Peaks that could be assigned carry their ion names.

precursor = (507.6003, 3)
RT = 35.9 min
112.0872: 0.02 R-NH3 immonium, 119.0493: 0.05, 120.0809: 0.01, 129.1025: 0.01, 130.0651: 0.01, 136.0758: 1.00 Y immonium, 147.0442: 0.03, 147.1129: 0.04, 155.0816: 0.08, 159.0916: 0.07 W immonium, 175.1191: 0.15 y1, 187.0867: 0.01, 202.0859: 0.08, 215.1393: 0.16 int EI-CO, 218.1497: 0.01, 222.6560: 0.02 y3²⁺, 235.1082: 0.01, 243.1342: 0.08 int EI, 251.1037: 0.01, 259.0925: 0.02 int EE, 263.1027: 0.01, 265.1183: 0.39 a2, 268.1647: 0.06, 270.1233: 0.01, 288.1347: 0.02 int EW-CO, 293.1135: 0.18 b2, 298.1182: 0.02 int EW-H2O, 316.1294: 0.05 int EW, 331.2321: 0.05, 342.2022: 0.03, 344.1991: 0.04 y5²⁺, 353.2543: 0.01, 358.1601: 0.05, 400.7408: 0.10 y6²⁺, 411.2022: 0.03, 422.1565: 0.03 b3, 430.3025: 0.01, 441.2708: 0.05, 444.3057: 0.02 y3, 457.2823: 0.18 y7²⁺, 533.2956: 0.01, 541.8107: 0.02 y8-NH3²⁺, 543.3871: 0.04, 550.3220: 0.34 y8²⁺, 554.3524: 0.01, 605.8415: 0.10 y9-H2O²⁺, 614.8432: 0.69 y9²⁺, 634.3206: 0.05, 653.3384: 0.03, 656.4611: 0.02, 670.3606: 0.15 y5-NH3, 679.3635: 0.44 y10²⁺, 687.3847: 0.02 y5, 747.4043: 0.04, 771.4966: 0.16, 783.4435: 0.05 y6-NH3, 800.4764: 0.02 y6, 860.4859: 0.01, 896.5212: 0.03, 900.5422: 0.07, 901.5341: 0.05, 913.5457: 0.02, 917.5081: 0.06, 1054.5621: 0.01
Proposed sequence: YEEWLLNEIRR (confidence 99%)
Chemical formula: C69H105N19O20; Monoisotopic mass: 1519.7783 Da; Observed mass: 1519.779 Da

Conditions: The specimen is from Homo sapiens. Sample details: run type: fraction series; strain: Hep3B; material: cells; health: hepatocellular carcinoma; method: Q Exactive, data-dependent LC-MS/MS; fraction: fraction 8. Fragmentation used: HCD.